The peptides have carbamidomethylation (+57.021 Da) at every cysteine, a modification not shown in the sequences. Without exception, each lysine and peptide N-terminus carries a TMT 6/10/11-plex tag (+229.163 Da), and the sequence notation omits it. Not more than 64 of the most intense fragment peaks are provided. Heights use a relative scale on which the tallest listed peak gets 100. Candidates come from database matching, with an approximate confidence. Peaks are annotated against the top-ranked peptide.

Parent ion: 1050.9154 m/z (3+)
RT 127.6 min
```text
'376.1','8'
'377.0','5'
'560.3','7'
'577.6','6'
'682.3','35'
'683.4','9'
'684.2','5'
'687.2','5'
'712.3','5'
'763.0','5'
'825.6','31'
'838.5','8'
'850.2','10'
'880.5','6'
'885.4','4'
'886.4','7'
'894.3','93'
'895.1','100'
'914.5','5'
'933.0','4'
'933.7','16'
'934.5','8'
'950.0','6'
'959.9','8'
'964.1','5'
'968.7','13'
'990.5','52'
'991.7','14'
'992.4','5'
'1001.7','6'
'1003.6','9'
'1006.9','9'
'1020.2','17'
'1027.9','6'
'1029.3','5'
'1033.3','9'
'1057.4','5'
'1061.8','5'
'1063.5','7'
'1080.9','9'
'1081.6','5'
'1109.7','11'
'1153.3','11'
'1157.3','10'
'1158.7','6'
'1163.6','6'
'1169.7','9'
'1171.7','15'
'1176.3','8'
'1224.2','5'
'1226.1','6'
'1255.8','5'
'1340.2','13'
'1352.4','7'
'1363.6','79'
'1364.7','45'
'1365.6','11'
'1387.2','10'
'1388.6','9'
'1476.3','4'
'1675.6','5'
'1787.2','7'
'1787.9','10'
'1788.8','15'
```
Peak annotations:
376.1 y1 +K
560.3 y3 +IA
933.7 y6 +PEF
990.5 y7 +G
1153.3 y8 +Y
1363.6 y10 +PI
682.3 y10(2+)
1163.6 y18(2+)
712.3 b5
825.6 b6 +I
1787.9 b14
894.3 b14(2+)
1080.9 b17(2+) +PIY
1109.7 b18(2+) +G
1388.6 b23(2+)
885.4 b14-H2O(2+)
991.7 y7+i
1364.7 y10+i
Plausible peptides:
1. IGNVVISMNPYEQLPIYGPEFIAK, probable, 90%
Modified residues: only the fixed ones
Calculated mass: 3149.7241 Da
Error: +0.1 ppm
Explained intensity: 51%
Taxon: Mus musculus
Measured neutral mass: 3149.724 Da
Stretches of unproven order: I1-V5, S7-L14, P15-I16, P19-F21, I22-A23

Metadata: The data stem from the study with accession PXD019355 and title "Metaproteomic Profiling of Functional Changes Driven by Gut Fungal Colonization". The material is from Mus musculus. Digestion: trypsin. Run on Orbitrap Fusion Lumos, fragmented with CID. Expect fragment mass errors of up to 0.5 m/z.